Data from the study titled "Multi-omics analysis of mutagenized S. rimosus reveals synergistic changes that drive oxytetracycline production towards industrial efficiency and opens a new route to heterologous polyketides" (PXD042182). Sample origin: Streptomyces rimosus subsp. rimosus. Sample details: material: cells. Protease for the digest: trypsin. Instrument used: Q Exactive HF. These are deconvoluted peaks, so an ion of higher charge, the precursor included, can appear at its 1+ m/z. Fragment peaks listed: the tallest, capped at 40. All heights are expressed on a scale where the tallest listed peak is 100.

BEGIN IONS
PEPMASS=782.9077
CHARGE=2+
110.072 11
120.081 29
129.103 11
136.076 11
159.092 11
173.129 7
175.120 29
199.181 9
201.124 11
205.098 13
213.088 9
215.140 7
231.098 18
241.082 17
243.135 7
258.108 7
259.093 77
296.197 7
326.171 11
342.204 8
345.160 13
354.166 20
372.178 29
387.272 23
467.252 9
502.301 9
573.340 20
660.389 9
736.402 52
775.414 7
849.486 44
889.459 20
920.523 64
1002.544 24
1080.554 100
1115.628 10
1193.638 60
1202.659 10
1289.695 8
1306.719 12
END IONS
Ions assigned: 136.076 = Y immonium | 175.120 = y1 | 215.140 = EI-CO internal | 231.098 = a2 | 241.082 = b2-H2O | 243.135 = EI internal | 259.093 = b2 | 345.160 = LC[Carbamidomethyl]A internal | 354.166 = b3-H2O | 372.178 = b3 | 387.272 = y3 | 467.252 = b4-H2O | 502.301 = y4 | 573.340 = y5 | 736.402 = y6 | 849.486 = y7 | 920.523 = y8 | 1080.554 = y9 | 1193.638 = y10 | 1289.695 = y11-NH3 | 1306.719 = y11
Peptide: EEILC[Carbamidomethyl]ALYADVLR [0.99]
Calculated mass: 1563.7967 Da
Precursor mass error: +2.7 ppm
Share of listed intensity explained: 74%
Bonds covered: 10 of 12
Protein match: Tyrocidine synthase 3 (tycC3, A0ABY3YY77)
Species: Streptomyces rimosus